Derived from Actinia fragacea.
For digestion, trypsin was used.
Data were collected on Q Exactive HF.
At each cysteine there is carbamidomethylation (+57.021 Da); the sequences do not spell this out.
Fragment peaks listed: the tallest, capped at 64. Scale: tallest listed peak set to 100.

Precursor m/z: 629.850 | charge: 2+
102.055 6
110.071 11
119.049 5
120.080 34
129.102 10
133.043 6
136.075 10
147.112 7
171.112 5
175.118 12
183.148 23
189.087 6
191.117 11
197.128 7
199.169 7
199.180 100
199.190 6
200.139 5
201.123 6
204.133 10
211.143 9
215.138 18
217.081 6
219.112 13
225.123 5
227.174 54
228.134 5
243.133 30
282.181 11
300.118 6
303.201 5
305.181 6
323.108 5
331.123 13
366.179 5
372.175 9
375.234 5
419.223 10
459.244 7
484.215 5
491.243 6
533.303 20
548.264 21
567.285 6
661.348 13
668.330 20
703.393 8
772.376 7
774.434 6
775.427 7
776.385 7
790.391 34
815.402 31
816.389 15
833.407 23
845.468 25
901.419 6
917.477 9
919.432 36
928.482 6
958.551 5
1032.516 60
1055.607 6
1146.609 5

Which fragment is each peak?
147.112 y_1; 204.133 y_2; 305.181 y_3; 419.223 y_4; 548.264 y_5; 661.348 y_6; 790.391 y_7; 919.432 y_8; 1032.516 y_9; 227.174 b_2; 129.102 y_1-18; 772.376 y_7-18; 901.419 y_8-18; 199.180 a_2; 215.138 LE-28 internal; 225.123 LE-18 internal; 243.133 LE internal; 372.175 LEE internal; 102.055 E immonium

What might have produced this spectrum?
#1 LILEEIENTGK, very high, 99%
Further peaks fit a co-eluting peptide: TDNLFTTGFSR, 2+, precursor 629.81. Ions: 175.118 y_1; 217.081 b_2; 331.123 b_3; 567.285 y_5; 668.330 y_6; 815.402 y_7; 928.482 y_8